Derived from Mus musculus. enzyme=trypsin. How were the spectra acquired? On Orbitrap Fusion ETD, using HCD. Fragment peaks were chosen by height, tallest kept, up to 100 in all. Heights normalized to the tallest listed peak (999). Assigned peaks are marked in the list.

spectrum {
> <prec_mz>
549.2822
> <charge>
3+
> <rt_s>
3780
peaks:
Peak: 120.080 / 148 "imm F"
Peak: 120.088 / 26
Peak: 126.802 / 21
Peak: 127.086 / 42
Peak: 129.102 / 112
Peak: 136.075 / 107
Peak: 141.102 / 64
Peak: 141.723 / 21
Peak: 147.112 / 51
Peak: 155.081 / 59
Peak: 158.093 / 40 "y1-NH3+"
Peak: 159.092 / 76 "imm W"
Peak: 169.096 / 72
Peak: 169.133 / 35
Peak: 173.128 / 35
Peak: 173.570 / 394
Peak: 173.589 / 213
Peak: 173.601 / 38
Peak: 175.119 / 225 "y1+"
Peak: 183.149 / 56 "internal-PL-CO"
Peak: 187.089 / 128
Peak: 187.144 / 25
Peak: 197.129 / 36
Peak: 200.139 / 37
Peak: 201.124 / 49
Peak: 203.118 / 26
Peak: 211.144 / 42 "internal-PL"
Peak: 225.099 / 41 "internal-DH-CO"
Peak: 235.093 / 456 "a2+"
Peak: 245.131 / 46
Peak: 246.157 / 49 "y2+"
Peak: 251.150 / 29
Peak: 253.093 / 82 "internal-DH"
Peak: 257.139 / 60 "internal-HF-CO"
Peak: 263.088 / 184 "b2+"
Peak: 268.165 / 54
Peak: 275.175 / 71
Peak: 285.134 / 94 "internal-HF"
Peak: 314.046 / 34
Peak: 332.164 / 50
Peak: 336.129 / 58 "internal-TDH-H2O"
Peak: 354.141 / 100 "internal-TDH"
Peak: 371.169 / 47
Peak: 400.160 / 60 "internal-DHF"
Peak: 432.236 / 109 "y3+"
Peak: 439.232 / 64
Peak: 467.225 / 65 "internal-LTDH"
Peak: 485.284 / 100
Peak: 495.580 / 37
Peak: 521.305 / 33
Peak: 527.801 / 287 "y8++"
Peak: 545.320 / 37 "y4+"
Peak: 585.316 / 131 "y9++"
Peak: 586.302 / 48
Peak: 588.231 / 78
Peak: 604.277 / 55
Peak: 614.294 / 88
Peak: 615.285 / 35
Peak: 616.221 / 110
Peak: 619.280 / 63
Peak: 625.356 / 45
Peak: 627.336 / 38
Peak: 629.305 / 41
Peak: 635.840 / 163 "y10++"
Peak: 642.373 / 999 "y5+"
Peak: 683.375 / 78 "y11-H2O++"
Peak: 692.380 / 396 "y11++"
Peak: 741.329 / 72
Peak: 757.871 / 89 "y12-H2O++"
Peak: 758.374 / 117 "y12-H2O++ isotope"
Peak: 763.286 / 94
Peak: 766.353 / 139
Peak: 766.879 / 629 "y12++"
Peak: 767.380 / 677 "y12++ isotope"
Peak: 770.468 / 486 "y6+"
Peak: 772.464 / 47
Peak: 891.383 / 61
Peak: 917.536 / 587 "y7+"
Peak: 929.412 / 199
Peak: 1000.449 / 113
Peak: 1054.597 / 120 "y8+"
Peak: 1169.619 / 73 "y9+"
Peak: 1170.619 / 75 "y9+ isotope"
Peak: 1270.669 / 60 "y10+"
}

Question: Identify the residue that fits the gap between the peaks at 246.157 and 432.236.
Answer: The gap comes to 186.079. The residue that fits is tryptophan (W), residue mass 186.079.

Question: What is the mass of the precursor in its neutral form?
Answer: Result 1644.825 Da; calc: (m/z − 1.00728) × 3.

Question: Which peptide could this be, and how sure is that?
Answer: IC[+45.9877]LTDHFKPLWAR (almost certain)